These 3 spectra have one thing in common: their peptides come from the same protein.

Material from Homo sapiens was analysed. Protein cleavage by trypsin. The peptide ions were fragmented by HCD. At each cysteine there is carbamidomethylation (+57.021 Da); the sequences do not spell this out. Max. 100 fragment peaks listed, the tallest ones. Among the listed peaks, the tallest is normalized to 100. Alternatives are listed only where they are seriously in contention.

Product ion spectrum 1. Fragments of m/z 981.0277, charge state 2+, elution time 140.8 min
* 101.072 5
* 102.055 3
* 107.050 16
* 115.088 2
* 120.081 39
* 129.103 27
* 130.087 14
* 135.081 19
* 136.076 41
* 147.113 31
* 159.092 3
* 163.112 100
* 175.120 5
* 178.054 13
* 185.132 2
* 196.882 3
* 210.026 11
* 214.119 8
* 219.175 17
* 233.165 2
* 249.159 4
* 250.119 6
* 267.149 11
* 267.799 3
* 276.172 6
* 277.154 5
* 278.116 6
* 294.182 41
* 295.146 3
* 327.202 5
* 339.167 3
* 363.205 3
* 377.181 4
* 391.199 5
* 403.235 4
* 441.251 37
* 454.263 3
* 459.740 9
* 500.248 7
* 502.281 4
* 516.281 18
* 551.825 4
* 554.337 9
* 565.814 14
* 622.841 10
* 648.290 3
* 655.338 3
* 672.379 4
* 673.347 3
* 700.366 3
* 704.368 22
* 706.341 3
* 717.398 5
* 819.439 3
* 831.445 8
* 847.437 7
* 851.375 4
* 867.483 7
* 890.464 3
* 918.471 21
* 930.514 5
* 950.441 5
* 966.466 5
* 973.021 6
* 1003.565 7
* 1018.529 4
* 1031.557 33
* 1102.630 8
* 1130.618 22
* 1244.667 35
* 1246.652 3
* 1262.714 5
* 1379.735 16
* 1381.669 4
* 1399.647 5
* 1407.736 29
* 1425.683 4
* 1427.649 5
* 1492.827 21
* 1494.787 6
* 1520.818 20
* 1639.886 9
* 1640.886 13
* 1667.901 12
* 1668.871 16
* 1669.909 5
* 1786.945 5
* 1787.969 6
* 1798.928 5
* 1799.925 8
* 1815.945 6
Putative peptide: LDRDTVFALVNYIFFK
P(correct): 99%
Close rivals: none found
Labelled peaks: 120.081 [imm. F], 129.103 [y(1)-H2O+], 130.087 [y(1)-NH3+], 136.076 [imm. Y], 147.113 [y(1)+], 214.119 [internal VN], 250.119 [internal NY-CO], 267.149 [internal FF-CO], 276.172 [y(2)-H2O+], 277.154 [y(2)-NH3+], 278.116 [internal NY], 294.182 [y(2)+], 295.146 [internal FF], 327.202 [internal LVN], 377.181 [internal VNY], 391.199 [internal NYI], 441.251 [y(3)+], 459.740 [b(8)++], 500.248 [b(4)+], 516.281 [b(9)++], 554.337 [y(4)+], 565.814 [b(10)++], 622.841 [b(11)++], 672.379 [y(11)-NH3++], 700.366 [b(6)+], 704.368 [b(12)++], 717.398 [y(5)+], 819.439 [a(7)+], 831.445 [y(6)+], 847.437 [b(7)+], 918.471 [b(8)+], 930.514 [y(7)+], 1003.565 [a(9)+], 1031.557 [b(9)+], 1102.630 [a(10)+], 1130.618 [b(10)+], 1244.667 [b(11)+], 1379.735 [a(12)+], 1407.736 [b(12)+], 1492.827 [a(13)+], 1520.818 [b(13)+], 1639.886 [a(14)+], 1640.886 [a(14)+ isotope], 1667.901 [b(14)+]

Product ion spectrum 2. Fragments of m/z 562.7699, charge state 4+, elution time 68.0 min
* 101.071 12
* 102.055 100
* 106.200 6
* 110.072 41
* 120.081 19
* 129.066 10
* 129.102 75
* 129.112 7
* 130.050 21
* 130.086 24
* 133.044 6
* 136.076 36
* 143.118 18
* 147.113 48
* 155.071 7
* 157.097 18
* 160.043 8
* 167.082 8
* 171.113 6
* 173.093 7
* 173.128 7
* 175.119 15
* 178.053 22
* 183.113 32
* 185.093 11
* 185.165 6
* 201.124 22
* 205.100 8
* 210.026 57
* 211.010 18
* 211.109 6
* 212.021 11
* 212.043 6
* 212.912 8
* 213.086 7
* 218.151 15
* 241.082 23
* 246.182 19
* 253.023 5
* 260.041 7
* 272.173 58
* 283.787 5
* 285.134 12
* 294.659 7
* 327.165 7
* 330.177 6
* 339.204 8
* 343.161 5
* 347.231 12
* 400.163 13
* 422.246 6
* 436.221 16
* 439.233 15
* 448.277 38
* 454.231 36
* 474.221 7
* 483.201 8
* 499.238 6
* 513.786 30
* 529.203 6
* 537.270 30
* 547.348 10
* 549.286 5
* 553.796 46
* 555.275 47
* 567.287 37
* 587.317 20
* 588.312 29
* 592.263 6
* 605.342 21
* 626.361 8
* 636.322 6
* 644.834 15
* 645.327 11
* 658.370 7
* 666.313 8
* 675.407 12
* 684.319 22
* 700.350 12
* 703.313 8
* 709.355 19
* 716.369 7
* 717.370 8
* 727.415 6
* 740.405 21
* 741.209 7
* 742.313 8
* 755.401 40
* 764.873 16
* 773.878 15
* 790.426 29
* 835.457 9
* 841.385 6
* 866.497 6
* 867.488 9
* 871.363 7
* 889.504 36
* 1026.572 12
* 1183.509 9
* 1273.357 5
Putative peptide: EVKDTEEEDFHVDQVTTVK
P(correct): 99%
Close rivals: none found
Labelled peaks: 101.071 [imm. Q], 102.055 [a(1)+], 110.072 [imm. H], 120.081 [imm. F], 129.102 [y(1)-H2O+], 130.086 [y(1)-NH3+], 147.113 [y(1)+], 201.124 [a(2)+], 211.109 [b(2)-H2O+], 246.182 [y(2)+], 339.204 [b(3)-H2O+], 343.161 [b(6)-NH3++], 347.231 [y(3)+], 400.163 [internal DFH], 448.277 [y(4)+], 454.231 [b(4)-H2O+], 474.221 [internal KDTE], 513.786 [y(9)++], 547.348 [y(5)+], 555.275 [b(5)-H2O+], 587.317 [y(10)++], 636.322 [y(11)-NH3++], 644.834 [y(11)++], 675.407 [y(6)+], 684.319 [b(6)-H2O+], 700.350 [y(12)-H2O++], 709.355 [y(12)++], 764.873 [y(13)-H2O++], 773.878 [y(13)++], 790.426 [y(7)+], 889.504 [y(8)+], 1026.572 [y(9)+]

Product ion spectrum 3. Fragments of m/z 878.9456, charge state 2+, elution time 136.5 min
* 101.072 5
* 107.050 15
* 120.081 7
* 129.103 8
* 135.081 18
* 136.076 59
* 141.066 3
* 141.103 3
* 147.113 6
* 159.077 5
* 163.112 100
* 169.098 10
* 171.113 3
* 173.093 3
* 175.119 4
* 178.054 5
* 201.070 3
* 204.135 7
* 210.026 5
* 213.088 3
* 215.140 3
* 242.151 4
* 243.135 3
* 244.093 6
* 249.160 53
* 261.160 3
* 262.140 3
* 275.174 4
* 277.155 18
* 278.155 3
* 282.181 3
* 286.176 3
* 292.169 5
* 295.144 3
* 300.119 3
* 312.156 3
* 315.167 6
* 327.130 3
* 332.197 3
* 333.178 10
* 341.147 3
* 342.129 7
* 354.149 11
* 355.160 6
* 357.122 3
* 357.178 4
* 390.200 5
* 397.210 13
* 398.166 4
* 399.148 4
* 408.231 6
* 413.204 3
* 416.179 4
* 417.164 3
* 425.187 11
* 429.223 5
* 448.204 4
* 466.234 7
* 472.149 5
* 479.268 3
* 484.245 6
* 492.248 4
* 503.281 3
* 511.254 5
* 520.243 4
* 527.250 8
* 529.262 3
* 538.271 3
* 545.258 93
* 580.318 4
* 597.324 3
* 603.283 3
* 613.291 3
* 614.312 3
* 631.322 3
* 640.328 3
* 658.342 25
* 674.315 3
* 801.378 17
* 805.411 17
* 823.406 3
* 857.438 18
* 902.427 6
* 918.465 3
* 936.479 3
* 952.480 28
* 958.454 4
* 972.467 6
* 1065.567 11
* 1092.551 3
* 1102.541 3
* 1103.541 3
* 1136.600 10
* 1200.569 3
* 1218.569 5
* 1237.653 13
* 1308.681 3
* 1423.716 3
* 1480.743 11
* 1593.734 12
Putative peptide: YLGN(+0.98)ATAIFFLPDEGK
P(correct): 99%
Close rivals: none found
Labelled peaks: 120.081 [imm. F], 129.103 [y(1)-H2O+], 136.076 [imm. Y], 147.113 [y(1)+], 171.113 [internal LG], 173.093 [internal AT], 204.135 [y(2)+], 213.088 [internal PD], 244.093 [internal GN(+0.98)A], 249.160 [a(2)+], 261.160 [internal IF], 277.155 [b(2)+], 286.176 [internal TAI], 295.144 [internal FF], 315.167 [y(3)-H2O+], 332.197 [internal AIF], 333.178 [y(3)+], 342.129 [internal PDE], 357.178 [internal LGN(+0.98)A], 408.231 [internal IFF], 448.204 [y(4)+], 479.268 [internal AIFF], 492.248 [a(5)+], 520.243 [b(5)+], 527.250 [y(5)-H2O+], 545.258 [y(5)+], 603.283 [b(6)-H2O+], 640.328 [y(6)-H2O+], 658.342 [y(6)+], 674.315 [b(7)-H2O+], 805.411 [b(8)+], 952.480 [b(9)+], 1065.567 [y(9)+], 1136.600 [y(10)+], 1237.653 [y(11)+], 1308.681 [y(12)+], 1423.716 [y(13)+], 1480.743 [y(14)+]

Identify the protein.
Alpha-1-antitrypsin (SERPINA1, P01009).

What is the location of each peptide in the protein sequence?
LDRDTVFALVNYIFFK (200-215), EVKDTEEEDFHVDQVTTVK (223-241), YLGNATAIFFLPDEGK (268-283).

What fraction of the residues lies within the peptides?
The sequence coverage is 51 of 418 residues, equal to 12%.